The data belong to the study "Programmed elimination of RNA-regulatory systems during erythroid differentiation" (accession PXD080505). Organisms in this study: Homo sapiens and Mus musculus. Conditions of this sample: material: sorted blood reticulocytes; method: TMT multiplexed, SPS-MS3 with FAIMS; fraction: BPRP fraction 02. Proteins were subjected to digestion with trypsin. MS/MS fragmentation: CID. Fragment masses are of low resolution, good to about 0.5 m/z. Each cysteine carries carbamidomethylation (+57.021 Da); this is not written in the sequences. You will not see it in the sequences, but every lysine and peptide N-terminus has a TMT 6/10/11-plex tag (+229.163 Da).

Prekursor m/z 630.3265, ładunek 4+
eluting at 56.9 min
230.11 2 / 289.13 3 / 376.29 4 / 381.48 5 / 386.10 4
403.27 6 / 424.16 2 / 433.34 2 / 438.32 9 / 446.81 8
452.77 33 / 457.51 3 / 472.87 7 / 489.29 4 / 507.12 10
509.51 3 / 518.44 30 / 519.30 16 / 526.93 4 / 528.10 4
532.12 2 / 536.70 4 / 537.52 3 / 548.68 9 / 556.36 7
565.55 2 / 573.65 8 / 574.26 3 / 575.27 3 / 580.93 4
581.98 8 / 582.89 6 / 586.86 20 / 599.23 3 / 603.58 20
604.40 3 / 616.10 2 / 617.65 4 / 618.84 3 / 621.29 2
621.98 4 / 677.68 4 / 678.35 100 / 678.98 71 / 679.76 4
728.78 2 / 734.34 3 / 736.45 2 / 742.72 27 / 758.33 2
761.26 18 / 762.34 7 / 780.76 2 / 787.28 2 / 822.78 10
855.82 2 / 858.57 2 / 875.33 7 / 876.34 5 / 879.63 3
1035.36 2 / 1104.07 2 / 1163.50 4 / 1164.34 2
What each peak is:
* 376.29 = y1 +K
* 507.12 = y7++
* 556.36 = y8++ +V
* 678.35 = y10++ +PF
* 452.77 = y10+++
* 742.72 = y11++ +Q
* 822.78 = y12++ +C
* 548.68 = y12+++
* 879.63 = y13++ +N
* 586.86 = y13+++
* 761.26 = b4
* 875.33 = b5 +N
* 438.32 = b5++
* 1035.36 = b6 +C
* 518.44 = b6++
* 1163.50 = b7 +Q
* 446.81 = y10-H2O+++
* 762.34 = b4 isotope
* 876.34 = b5 isotope
* 1164.34 = b7 isotope
Sequences that fit:
1. CELENCQPFVVETLHGK (secure, 99%)
Chemical formula: C104[13C]8H178N26[15N]2O33S2
Calculated monoisotopic mass: 2517.2762 Da
Precursor mass error: +0.3 ppm
Cleavages seen: 7 of 16
Order taken from the database: C1-E4, P8-F9, V11-G16